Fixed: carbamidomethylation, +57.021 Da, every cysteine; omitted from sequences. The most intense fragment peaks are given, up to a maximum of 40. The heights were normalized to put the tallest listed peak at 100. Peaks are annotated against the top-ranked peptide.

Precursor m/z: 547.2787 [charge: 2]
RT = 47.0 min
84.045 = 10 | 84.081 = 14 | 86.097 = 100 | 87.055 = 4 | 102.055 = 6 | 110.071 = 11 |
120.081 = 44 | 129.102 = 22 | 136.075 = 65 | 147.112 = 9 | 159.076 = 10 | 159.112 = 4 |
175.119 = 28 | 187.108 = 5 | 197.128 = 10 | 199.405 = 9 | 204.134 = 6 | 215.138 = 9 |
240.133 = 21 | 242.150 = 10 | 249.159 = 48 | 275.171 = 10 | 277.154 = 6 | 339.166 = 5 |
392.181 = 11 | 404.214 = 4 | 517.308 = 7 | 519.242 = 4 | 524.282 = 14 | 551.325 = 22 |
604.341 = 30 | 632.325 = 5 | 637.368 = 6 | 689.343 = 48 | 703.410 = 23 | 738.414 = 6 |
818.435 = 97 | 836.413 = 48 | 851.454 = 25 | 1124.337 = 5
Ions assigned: 86.097 [immonium L/I] | 689.343 [y7] | 836.413 [y8] | 120.081 [immonium F] | 129.102 [y1-H2O] | 240.133 [b3-H2O] | 84.081 [immonium K-NH3] | 84.045 [immonium E-H2O] | 275.171 [y3] | 159.076 [b2] | 147.112 [y1] | 204.134 [y2] | 102.055 [immonium E] | 187.108 [y2-NH3] | 632.325 [y6] | 404.214 [y4] | 519.242 [y5]
Best candidate: ASVFGLDEAGK, almost certain
Theoretical neutral mass: 1092.5451 Da
Precursor mass error: -2.1 ppm
Explained intensity: 44%
Bond coverage: 9 of 10
Precursor neutral mass: 1092.543 Da
Order not shown by the fragments: A1-S2
Further peaks fit a co-eluting peptide: YIDVSGALTR, 2+, precursor 547.80. Ions: 175.119 [y1] | 277.154 [b2] | 392.181 [b3] | 517.308 [y5] | 604.341 [y6] | 703.410 [y7] | 818.435 [y8]

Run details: The sample was prepared from Schistosoma mansoni. Recorded for this sample: material: esophageal fragment of adult worm; time: adult, 45 days after mouse infection. The protein sample was treated with trypsin for digestion. Mass spectrometer used: Q Exactive HF.